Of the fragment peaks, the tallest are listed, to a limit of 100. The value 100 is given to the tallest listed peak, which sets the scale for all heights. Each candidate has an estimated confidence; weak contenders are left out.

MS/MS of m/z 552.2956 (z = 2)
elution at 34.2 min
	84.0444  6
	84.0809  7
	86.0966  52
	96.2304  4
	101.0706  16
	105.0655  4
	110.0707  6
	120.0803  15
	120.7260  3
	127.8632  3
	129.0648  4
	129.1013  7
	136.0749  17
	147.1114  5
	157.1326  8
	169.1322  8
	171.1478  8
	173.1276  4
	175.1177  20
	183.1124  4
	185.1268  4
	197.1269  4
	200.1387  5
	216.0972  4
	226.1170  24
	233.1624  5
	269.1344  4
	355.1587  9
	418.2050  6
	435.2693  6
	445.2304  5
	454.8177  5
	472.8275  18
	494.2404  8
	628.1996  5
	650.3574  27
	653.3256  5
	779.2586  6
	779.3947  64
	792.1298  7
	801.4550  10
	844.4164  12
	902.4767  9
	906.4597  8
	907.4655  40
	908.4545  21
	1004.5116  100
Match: VPQESQFIR, probability 0.99
Precursor mass error: -0.4 ppm; Cleavages seen: 6 of 8; Measured neutral mass: 1102.577 Da; Order taken from the database: S5-Q6, F7-I8
Explained peaks: imm E-H2O at 84.0444; imm L/I at 86.0966; imm Q at 101.0706; imm F at 120.0803; a(2) at 169.1322; y(1) at 175.1177; b(2) at 197.1269; int SQ at 216.0972; int PQ at 226.1170; int PQE at 355.1587; y(3) at 435.2693; y(7)-H2O 2+ at 445.2304; y(8)-NH3 2+ at 494.2404; y(5) at 650.3574; y(6) at 779.3947; y(7) at 907.4655; y(8) at 1004.5116

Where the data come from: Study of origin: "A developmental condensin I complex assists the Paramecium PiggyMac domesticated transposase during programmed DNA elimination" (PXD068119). The sample is from Paramecium tetraurelia. The study asks how the Paramecium PiggyMac (Pgm) domesticated transposase and its PgmL partners are targeted during programmed DNA elimination. Proximity labelling proteomes of Pgm and PgmL4a revealed condensin I subunits, and immunoprecipitations of a developmental condensin tested its physical links to the cleavage machinery. Proteins were digested with trypsin. Note that the instrument was timsTOF Pro 2.